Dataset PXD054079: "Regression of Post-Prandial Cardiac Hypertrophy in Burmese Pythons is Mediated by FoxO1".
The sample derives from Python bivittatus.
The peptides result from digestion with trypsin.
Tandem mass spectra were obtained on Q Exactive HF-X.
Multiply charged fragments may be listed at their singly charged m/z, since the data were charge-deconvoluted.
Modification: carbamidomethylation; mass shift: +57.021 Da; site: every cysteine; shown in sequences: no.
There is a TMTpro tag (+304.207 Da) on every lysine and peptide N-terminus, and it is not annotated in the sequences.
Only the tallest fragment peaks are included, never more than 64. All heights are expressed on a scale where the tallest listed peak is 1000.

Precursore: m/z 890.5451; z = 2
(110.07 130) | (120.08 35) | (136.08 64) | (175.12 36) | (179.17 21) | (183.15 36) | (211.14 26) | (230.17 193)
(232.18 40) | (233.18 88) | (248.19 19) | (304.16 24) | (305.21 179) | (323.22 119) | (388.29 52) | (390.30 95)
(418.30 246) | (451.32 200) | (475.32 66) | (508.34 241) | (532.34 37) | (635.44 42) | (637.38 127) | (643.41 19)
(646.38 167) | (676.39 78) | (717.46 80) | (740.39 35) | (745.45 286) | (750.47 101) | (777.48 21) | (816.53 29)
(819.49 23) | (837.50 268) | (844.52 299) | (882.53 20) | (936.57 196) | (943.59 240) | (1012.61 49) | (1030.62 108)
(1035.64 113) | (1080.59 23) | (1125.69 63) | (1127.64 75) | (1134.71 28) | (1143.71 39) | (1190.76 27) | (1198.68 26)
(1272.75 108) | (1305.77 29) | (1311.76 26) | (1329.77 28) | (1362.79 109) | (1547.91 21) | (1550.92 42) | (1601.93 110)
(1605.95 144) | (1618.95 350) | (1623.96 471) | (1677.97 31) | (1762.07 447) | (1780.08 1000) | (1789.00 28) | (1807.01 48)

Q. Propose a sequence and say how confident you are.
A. LGGNVVVSLEGK
Est. probability: 99%
Not ruled out: none in contention

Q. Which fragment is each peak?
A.
y1 451.32
y2 508.34
y3 637.38
y4 750.47
y5 837.50
y6 936.57
y7 1035.64
y8 1134.71
y10 1305.77
y11 1362.79
b1 418.30
b2 475.32
b3 532.34
b4 646.38
b5 745.45
b6 844.52
b7 943.59
b8 1030.62
b9 1143.71
b10 1272.75
b11 1329.77
y5-H2O 819.49
b8-H2O 1012.61
b9-H2O 1125.69
b11-H2O 1311.76
a1 390.30
a5 717.46
a6 816.53
parent 1780.08
intact tag 305.21

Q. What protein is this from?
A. Cofilin-2 (CFL2, A0A9F2WB31), residues 136 to 147.